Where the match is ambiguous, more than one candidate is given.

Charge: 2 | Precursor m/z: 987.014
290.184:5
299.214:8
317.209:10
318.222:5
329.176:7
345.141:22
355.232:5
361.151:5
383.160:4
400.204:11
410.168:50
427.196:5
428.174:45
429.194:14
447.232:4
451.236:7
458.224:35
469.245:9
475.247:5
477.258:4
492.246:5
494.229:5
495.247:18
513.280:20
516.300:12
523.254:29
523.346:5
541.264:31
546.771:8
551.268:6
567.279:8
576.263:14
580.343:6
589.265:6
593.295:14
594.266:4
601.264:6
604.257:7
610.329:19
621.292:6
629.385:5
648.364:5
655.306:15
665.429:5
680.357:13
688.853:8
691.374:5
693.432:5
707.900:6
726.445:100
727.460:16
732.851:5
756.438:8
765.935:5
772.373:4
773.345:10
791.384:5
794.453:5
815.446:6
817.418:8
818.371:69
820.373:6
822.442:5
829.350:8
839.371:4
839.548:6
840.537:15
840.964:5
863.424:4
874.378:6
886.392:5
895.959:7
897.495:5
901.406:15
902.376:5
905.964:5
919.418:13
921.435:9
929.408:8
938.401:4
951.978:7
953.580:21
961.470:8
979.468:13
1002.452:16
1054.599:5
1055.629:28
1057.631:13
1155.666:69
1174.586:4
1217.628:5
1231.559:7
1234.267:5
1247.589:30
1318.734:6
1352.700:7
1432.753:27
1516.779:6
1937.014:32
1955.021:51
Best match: [Gln->pyro-Glu]-QTNTINYTTNLPLAQGIK
Match confidence: high
Mods: cyclisation to pyroglutamate on the N-terminus; Bond coverage: 8 of 17; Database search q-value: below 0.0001; Precursor neutral mass: 1972.013 Da; Order taken from the database: Q1-T4, P12-K18
Peaks accounted for: 726.445 = y7; 839.548 = y8 +L; 953.580 = y9 +N; 1155.666 = y11 +TT; 1318.734 = y12 +Y; 1432.753 = y13 +N; 428.174 = b4; 541.264 = b5 +I; 655.306 = b6 +N; 818.371 = b7 +Y; 919.418 = b8 +T; 1247.589 = b11 +TNL; 707.900 = y13-H2O++; 815.446 = y15-NH3++; 410.168 = b4-H2O; 523.254 = b5-H2O; 901.406 = b8-H2O; 902.376 = b8-NH3; 1002.452 = b9-H2O; 492.246 = int(TINY); 580.343 = int(PLAQGI)

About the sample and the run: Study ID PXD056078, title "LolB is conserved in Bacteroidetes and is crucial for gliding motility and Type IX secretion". The sample was taken from Flavobacterium johnsoniae. The digest was prepared with trypsin. The instrument in this experiment was timsTOF Pro.